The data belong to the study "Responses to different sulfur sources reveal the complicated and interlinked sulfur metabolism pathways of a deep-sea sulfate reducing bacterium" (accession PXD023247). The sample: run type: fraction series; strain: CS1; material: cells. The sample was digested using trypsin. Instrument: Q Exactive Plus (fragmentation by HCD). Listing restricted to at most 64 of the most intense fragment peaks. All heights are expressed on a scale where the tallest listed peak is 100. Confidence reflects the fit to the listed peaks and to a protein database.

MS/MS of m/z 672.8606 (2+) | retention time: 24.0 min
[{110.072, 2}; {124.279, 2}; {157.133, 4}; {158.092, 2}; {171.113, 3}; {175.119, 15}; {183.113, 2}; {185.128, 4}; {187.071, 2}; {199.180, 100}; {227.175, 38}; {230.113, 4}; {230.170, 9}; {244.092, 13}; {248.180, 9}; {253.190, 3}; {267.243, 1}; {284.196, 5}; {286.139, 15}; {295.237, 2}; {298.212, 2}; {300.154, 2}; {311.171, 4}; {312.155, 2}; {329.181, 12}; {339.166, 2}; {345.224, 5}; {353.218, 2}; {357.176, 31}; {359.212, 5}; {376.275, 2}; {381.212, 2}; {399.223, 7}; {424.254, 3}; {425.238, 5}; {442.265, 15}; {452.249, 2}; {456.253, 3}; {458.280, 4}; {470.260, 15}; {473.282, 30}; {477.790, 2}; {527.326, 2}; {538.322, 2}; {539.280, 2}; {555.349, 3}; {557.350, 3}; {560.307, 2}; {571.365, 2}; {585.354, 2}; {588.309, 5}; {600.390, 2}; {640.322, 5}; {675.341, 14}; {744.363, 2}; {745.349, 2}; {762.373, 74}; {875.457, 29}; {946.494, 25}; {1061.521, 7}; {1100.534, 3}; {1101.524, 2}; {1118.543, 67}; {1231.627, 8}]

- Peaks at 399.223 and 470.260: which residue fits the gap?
  Observed difference: 71.037. Matching residue: alanine (A). Residue mass: 71.037.

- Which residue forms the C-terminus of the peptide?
  Arginine, i.e. R.

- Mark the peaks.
  175.12 = y1 | 345.22 = y3 | 473.28 = y4 | 588.31 = y5 | 675.34 = y6 | 762.37 = y7 | 875.46 = y8 | 946.49 = y9 | 1061.52 = y10 | 1118.54 = y11 | 1231.63 = y12 | 227.18 = b2 | 284.20 = b3 | 399.22 = b4 | 470.26 = b5 | 158.09 = y1-NH3 | 456.25 = y4-NH3 | 744.36 = y7-H2O | 745.35 = y7-NH3 | 1100.53 = y11-H2O | 1101.52 = y11-NH3 | 381.21 = b4-H2O | 452.25 = b5-H2O | 199.18 = a2 | 442.27 = a5 | 157.13 = AI-CO internal | 171.11 = LG internal | 185.13 = AI internal | 187.07 = DA internal | 244.09 = DQ internal | 286.14 = LGD internal | 300.15 = DAI internal | 357.18 = LGDA internal

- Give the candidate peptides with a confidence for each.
  ILGDAISSDQGIR (0.99)

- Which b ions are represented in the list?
  b2, b3, b4 and b5.

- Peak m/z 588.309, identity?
  For m/z 588.309, the assignment is y5: the last 5 residues (DQGIR), charge 1+.

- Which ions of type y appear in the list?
  y1, y3, y4, y5, y6, y7, y8, y9, y10, y11 and y12.